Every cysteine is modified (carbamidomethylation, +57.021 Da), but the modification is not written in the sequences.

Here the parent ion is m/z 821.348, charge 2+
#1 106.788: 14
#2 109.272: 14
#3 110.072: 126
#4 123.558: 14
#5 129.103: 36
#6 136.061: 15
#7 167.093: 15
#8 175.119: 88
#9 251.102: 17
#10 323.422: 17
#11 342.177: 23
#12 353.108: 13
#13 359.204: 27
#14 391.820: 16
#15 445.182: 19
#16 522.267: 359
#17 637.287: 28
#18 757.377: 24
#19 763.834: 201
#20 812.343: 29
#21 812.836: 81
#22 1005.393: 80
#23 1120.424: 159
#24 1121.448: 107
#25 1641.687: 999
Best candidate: DYGHSSSRDDYPSR
Posterior probability: 90%
Bonds covered: 5 of 13
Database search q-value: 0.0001
Residues the ladder does not order: Y2-D9, P12-S13
Peak identities: p 1641.687, y4 522.267, y13(2+) 763.834, b10 1120.424, H immonium 110.072, y1 175.119, p-17(2+) 812.836, b9 1005.393, p-18(2+) 812.343, y5 637.287, y3 359.204, y3-17 342.177, int(YGHS) 445.182, a2 251.102

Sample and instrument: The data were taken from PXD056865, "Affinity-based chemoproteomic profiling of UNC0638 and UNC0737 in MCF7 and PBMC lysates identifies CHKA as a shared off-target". This one is from Homo sapiens. Proteins were proteolysed with trypsin. These spectra were measured on Q Exactive. Multiply charged fragments may be listed at their singly charged m/z, since the data were charge-deconvoluted.